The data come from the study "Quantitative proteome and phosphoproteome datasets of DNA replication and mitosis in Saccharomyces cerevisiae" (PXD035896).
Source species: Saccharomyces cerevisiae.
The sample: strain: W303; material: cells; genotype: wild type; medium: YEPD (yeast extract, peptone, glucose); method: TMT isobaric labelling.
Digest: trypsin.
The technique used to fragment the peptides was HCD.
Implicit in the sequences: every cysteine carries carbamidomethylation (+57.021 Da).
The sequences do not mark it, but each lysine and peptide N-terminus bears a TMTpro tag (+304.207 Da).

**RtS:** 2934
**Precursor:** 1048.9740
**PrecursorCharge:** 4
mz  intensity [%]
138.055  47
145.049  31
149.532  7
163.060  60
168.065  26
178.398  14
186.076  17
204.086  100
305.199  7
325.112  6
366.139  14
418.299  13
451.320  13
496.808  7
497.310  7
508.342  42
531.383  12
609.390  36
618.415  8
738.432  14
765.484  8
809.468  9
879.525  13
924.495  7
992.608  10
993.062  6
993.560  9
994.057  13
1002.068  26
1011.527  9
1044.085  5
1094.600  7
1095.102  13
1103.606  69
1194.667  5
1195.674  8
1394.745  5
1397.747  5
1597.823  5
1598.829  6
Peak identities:
y1+ 451.320
y2+ 508.342
y3+ 609.390
y3++ 305.199
y4+ 738.432
y5+ 809.468
y6+ 924.495
y7+ 1011.527
b1+ 418.299
b2+ 531.383
b3+ 618.415
b4+ 765.484
b5+ 879.525
b6+ 992.608
b8+ 1194.667
b10+ 1394.745
ox HexNAc fragment 138.055
ox HexNAc-2H2O 168.065
ox HexNAc-H2O 186.076
ox HexNAc 204.086
ox HexHexNAc 366.139
Y0++ 1002.068
Y1++ 1103.606
Putative IDs:
1. IISFNLSDAETGK carrying about 2189 Da of N-glycan of unsettled composition, taking the precursor as the M+1 isotope peak (fairly high)
Measured neutral mass: 4191.867 Da